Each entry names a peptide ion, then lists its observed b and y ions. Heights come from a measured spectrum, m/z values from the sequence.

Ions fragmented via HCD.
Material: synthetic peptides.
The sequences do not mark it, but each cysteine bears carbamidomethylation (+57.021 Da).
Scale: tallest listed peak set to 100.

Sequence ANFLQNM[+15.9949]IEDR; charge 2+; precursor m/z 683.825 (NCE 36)
m/z: 175.119; y: 37; ion: y1 | m/z: 186.087; y: 100; ion: b2 | m/z: 290.146; y: 23; ion: y2 | m/z: 333.156; y: 50; ion: b3 | m/z: 340.158; y: 1; ion: y5++ | m/z: 419.188; y: 19; ion: y3 | m/z: 446.240; y: 3; ion: b4 | m/z: 461.208; y: 2; ion: y7++ |
m/z: 532.273; y: 18; ion: y4 | m/z: 679.308; y: 9; ion: y5 | m/z: 793.351; y: 29; ion: y6 | m/z: 921.409; y: 29; ion: y7 | m/z: 1034.494; y: 13; ion: y8 | m/z: 1181.562; y: 4; ion: y9

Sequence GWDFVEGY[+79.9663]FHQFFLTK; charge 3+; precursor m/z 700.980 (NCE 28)
m/z: 147.113; y: 12; ion: y1 | m/z: 244.108; y: 100; ion: b2 | m/z: 248.160; y: 33; ion: y2 | m/z: 359.135; y: 63; ion: b3 | m/z: 361.245; y: 14; ion: y3 | m/z: 506.203; y: 9; ion: b4 | m/z: 508.313; y: 11; ion: y4 | m/z: 605.272; y: 4; ion: b5 |
m/z: 655.381; y: 14; ion: y5 | m/z: 655.802; y: 9; ion: y9++ | m/z: 684.313; y: 51; ion: y10++ | m/z: 748.834; y: 55; ion: y11++ | m/z: 783.440; y: 16; ion: y6 | m/z: 798.368; y: 58; ion: y12++ | m/z: 871.903; y: 36; ion: y13++ | m/z: 920.499; y: 13; ion: y7 |
m/z: 929.416; y: 60; ion: y14++ | m/z: 1067.567; y: 13; ion: y8 | m/z: 1310.597; y: 5; ion: y9 | m/z: 1367.618; y: 17; ion: y10 | m/z: 1496.661; y: 6; ion: y11

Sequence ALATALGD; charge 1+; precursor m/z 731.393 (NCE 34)
m/z: 134.045; y: 3; ion: y1 | m/z: 185.128; y: 94; ion: b2 | m/z: 191.066; y: 11; ion: y2 | m/z: 256.166; y: 78; ion: b3 | m/z: 304.150; y: 44; ion: y3 | m/z: 357.213; y: 100; ion: b4 | m/z: 375.187; y: 9; ion: y4 | m/z: 428.250; y: 100; ion: b5 |
m/z: 476.235; y: 12; ion: y5 | m/z: 541.334; y: 14; ion: b6 | m/z: 547.272; y: 5; ion: y6 | m/z: 598.356; y: 3; ion: b7

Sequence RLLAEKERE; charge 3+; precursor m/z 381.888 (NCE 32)
m/z: 148.060; y: 4; ion: y1 | m/z: 270.192; y: 68; ion: b2 | m/z: 281.153; y: 10; ion: y4++ | m/z: 304.162; y: 49; ion: y2 | m/z: 383.277; y: 97; ion: b3 | m/z: 433.204; y: 100; ion: y3 | m/z: 454.314; y: 90; ion: b4 | m/z: 561.299; y: 95; ion: y4 |
m/z: 583.356; y: 35; ion: b5 | m/z: 690.342; y: 42; ion: y5 | m/z: 761.379; y: 22; ion: y6

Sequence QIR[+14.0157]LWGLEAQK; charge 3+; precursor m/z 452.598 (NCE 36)
m/z: 147.113; y: 84; ion: y1 | m/z: 242.150; y: 28; ion: b2 | m/z: 275.171; y: 37; ion: y2 | m/z: 346.208; y: 93; ion: y3 | m/z: 412.267; y: 30; ion: b3 | m/z: 475.251; y: 100; ion: y4 | m/z: 525.351; y: 23; ion: b4 | m/z: 557.822; y: 9; ion: y9++ |
m/z: 588.335; y: 28; ion: y5 | m/z: 614.364; y: 7; ion: y10++ | m/z: 645.357; y: 88; ion: y6 | m/z: 768.452; y: 40; ion: b6 | m/z: 881.536; y: 9; ion: b7

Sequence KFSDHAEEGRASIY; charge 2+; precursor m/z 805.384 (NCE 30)
m/z: 182.081; y: 9; ion: y1 | m/z: 276.171; y: 15; ion: b2 | m/z: 295.165; y: 6; ion: y2 | m/z: 363.203; y: 10; ion: b3 | m/z: 453.234; y: 2; ion: y4 | m/z: 478.230; y: 83; ion: b4 | m/z: 566.773; y: 41; ion: y10++ | m/z: 579.270; y: 16; ion: b10++ |
m/z: 609.336; y: 4; ion: y5 | m/z: 614.789; y: 7; ion: b11++ | m/z: 615.289; y: 47; ion: b5 | m/z: 624.286; y: 8; ion: y11++ | m/z: 658.305; y: 50; ion: b12++ | m/z: 666.357; y: 46; ion: y6 | m/z: 667.802; y: 75; ion: y12++ | m/z: 686.326; y: 25; ion: b6 |
m/z: 714.847; y: 76; ion: b13++ | m/z: 741.336; y: 100; ion: y13++ | m/z: 795.400; y: 42; ion: y7 | m/z: 815.368; y: 18; ion: b7 | m/z: 924.442; y: 56; ion: y8 | m/z: 944.411; y: 16; ion: b8 | m/z: 995.479; y: 86; ion: y9 | m/z: 1132.538; y: 89; ion: y10 |
m/z: 1247.565; y: 13; ion: y11 | m/z: 1315.603; y: 1; ion: b12 | m/z: 1334.597; y: 25; ion: y12 | m/z: 1481.666; y: 2; ion: y13

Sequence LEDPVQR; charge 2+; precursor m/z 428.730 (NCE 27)
m/z: 175.119; y: 4; ion: y1 | m/z: 243.134; y: 31; ion: b2 | m/z: 250.153; y: 8; ion: y4++ | m/z: 303.178; y: 3; ion: y2 | m/z: 307.666; y: 4; ion: y5++ | m/z: 358.161; y: 11; ion: b3 | m/z: 402.246; y: 3; ion: y3 | m/z: 499.299; y: 100; ion: y4 |
m/z: 614.326; y: 70; ion: y5 | m/z: 743.368; y: 27; ion: y6

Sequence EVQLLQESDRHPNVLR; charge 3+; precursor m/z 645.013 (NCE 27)
m/z: 229.118; y: 22; ion: b2 | m/z: 357.177; y: 22; ion: b3 | m/z: 446.267; y: 11; ion: y7++ | m/z: 547.297; y: 11; ion: y9++ | m/z: 598.367; y: 11; ion: y5 | m/z: 611.818; y: 22; ion: y10++ | m/z: 675.847; y: 67; ion: y11++ | m/z: 732.389; y: 89; ion: y12++ |
m/z: 788.931; y: 89; ion: y13++ | m/z: 852.961; y: 100; ion: y14++

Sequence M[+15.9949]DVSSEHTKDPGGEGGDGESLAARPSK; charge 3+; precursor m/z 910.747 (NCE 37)
m/z: 234.145; y: 5; ion: y2 | m/z: 263.070; y: 95; ion: b2 | m/z: 331.198; y: 37; ion: y3 | m/z: 362.138; y: 67; ion: b3 | m/z: 371.732; y: 5; ion: y7++ | m/z: 415.248; y: 6; ion: y8++ | m/z: 449.170; y: 8; ion: b4 | m/z: 487.299; y: 14; ion: y4 |
m/z: 508.280; y: 7; ion: y10++ | m/z: 558.336; y: 39; ion: y5 | m/z: 622.815; y: 5; ion: y13++ | m/z: 629.373; y: 78; ion: y6 | m/z: 742.457; y: 34; ion: y7 | m/z: 744.358; y: 11; ion: y16++ | m/z: 792.884; y: 65; ion: y17++ | m/z: 802.304; y: 9; ion: b7 |
m/z: 829.489; y: 87; ion: y8 | m/z: 850.398; y: 6; ion: y18++ | m/z: 903.351; y: 5; ion: b8 | m/z: 914.445; y: 12; ion: y19++ | m/z: 958.532; y: 20; ion: y9 | m/z: 964.969; y: 7; ion: y20++ | m/z: 1015.553; y: 100; ion: y10 | m/z: 1033.499; y: 11; ion: y21++ |
m/z: 1051.434; y: 8; ion: b21++ | m/z: 1130.580; y: 22; ion: y11 | m/z: 1141.536; y: 7; ion: y23++ | m/z: 1146.473; y: 19; ion: b10 | m/z: 1185.052; y: 8; ion: y24++ | m/z: 1187.601; y: 28; ion: y12 | m/z: 1244.623; y: 80; ion: y13 | m/z: 1373.666; y: 7; ion: y14 |
m/z: 1430.687; y: 12; ion: y15 | m/z: 1487.708; y: 18; ion: y16 | m/z: 1584.761; y: 57; ion: y17 | m/z: 1699.788; y: 5; ion: y18

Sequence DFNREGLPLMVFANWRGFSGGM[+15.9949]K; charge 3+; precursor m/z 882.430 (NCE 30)
m/z: 147.113; y: 50; ion: y1 | m/z: 465.227; y: 75; ion: b8++ | m/z: 521.769; y: 75; ion: b9++ | m/z: 587.290; y: 75; ion: b10++ | m/z: 636.824; y: 50; ion: b11++ | m/z: 687.325; y: 50; ion: y12++ | m/z: 832.395; y: 100; ion: b7 | m/z: 855.414; y: 100; ion: y8 |
m/z: 907.447; y: 50; ion: y16++ | m/z: 973.988; y: 25; ion: b16++ | m/z: 1042.532; y: 75; ion: b9 | m/z: 1173.572; y: 50; ion: b10 | m/z: 1176.571; y: 50; ion: b21++ | m/z: 1272.641; y: 25; ion: b11

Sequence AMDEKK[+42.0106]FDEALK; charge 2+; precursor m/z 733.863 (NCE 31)
m/z: 147.113; y: 77; ion: y1 | m/z: 203.085; y: 27; ion: b2 | m/z: 260.197; y: 45; ion: y2 | m/z: 318.112; y: 34; ion: b3 | m/z: 331.234; y: 19; ion: y3 | m/z: 447.154; y: 7; ion: b4 | m/z: 460.277; y: 42; ion: y4 | m/z: 504.229; y: 5; ion: b8++ |
m/z: 510.790; y: 35; ion: y8++ | m/z: 568.750; y: 18; ion: b9++ | m/z: 575.304; y: 54; ion: y5 | m/z: 632.825; y: 53; ion: y10++ | m/z: 698.345; y: 43; ion: y11++ | m/z: 722.372; y: 69; ion: y6 | m/z: 745.355; y: 27; ion: b6 | m/z: 892.477; y: 100; ion: y7 |
m/z: 1007.450; y: 21; ion: b8 | m/z: 1020.572; y: 41; ion: y8 | m/z: 1136.493; y: 18; ion: b9 | m/z: 1149.615; y: 22; ion: y9 | m/z: 1207.530; y: 28; ion: b10 | m/z: 1264.642; y: 45; ion: y10 | m/z: 1320.614; y: 6; ion: b11

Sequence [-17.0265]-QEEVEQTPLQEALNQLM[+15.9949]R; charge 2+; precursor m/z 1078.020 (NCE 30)
m/z: 175.119; y: 15; ion: y1 | m/z: 241.082; y: 13; ion: b2 | m/z: 322.154; y: 17; ion: y2 | m/z: 370.124; y: 55; ion: b3 | m/z: 435.238; y: 18; ion: y3 | m/z: 469.193; y: 73; ion: b4 | m/z: 559.785; y: 1; ion: y9++ | m/z: 563.297; y: 15; ion: y4 |
m/z: 598.235; y: 32; ion: b5 | m/z: 664.853; y: 20; ion: y11++ | m/z: 677.340; y: 34; ion: y5 | m/z: 715.377; y: 10; ion: y12++ | m/z: 726.294; y: 5; ion: b6 | m/z: 779.406; y: 1; ion: y13++ | m/z: 790.424; y: 18; ion: y6 | m/z: 827.342; y: 55; ion: b7 |
m/z: 861.461; y: 23; ion: y7 | m/z: 990.504; y: 26; ion: y8 | m/z: 1118.562; y: 17; ion: y9 | m/z: 1231.646; y: 3; ion: y10 | m/z: 1294.580; y: 2; ion: b11 | m/z: 1328.699; y: 100; ion: y11 | m/z: 1429.747; y: 22; ion: y12 | m/z: 1557.805; y: 5; ion: y13 |
m/z: 1686.848; y: 3; ion: y14

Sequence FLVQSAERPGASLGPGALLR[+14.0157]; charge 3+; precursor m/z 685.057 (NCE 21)
m/z: 261.160; y: 51; ion: b2 | m/z: 320.711; y: 13; ion: y6++ | m/z: 349.221; y: 7; ion: y7++ | m/z: 360.228; y: 21; ion: b3 | m/z: 405.763; y: 2; ion: y8++ | m/z: 466.253; y: 12; ion: b8++ | m/z: 488.287; y: 15; ion: b4 | m/z: 561.835; y: 18; ion: y12++ |
m/z: 575.319; y: 6; ion: b5 | m/z: 578.809; y: 6; ion: b11++ | m/z: 622.325; y: 11; ion: b12++ | m/z: 639.886; y: 11; ion: y13++ | m/z: 640.414; y: 25; ion: y6 | m/z: 646.356; y: 4; ion: b6 | m/z: 678.867; y: 13; ion: b13++ | m/z: 697.436; y: 35; ion: y7 |
m/z: 704.407; y: 28; ion: y14++ | m/z: 707.378; y: 45; ion: b14++ | m/z: 739.926; y: 28; ion: y15++ | m/z: 775.398; y: 3; ion: b7 | m/z: 783.442; y: 100; ion: y16++ | m/z: 810.520; y: 4; ion: y8 | m/z: 819.934; y: 2; ion: b17++ | m/z: 847.471; y: 98; ion: y17++ |
m/z: 897.005; y: 86; ion: y18++ | m/z: 931.500; y: 8; ion: b8 | m/z: 1122.663; y: 6; ion: y12 | m/z: 1413.749; y: 3; ion: b14